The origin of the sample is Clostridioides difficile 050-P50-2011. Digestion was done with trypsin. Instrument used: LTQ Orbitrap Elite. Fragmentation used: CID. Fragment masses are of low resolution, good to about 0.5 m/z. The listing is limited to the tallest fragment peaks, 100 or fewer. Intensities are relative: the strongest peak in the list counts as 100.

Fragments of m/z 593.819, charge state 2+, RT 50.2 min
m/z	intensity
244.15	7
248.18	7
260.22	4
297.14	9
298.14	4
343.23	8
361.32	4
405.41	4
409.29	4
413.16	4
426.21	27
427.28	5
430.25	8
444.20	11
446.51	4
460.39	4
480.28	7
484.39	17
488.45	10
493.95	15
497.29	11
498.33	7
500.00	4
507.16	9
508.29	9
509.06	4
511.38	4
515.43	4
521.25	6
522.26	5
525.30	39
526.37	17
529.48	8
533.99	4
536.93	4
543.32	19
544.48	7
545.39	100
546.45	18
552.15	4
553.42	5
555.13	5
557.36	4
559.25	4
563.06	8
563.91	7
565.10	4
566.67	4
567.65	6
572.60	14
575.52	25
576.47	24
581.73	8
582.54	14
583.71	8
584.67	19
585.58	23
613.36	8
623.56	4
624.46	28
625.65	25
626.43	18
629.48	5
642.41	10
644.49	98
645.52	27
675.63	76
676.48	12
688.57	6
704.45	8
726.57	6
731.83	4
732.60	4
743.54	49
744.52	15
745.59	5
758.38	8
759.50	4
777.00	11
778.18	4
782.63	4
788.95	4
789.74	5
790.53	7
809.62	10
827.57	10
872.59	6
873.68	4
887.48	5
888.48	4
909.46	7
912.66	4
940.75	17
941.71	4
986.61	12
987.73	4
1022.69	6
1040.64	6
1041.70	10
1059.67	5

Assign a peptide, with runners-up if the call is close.
#1 EANEVVGDIIK (0.99)

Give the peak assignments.
y2 260.22, y4 488.45, y5 545.39, y6 644.49, y7 743.54, y8 872.59, y9 986.61, y9²⁺ 493.95, b4 444.20, b5 543.32, b6 642.41, b3-H2O 297.14, b4-H2O 426.21, b5-H2O 525.30, b6-H2O 624.46, b9-H2O 909.46, b5-H2O isotope 526.37, b5 isotope 544.48, y5 isotope 546.45, y6 isotope 645.52, y7 isotope 744.52, y8 isotope 873.68, y9 isotope 987.73

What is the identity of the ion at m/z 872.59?
The peak at m/z 872.59 belongs to y8, i.e. the last 8 residues (EVVGDIIK), charge 1+.

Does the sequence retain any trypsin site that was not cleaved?
No, none.

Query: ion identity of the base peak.
At m/z 545.39 the ion is y5, which denotes the last 5 residues (GDIIK), charge 1+.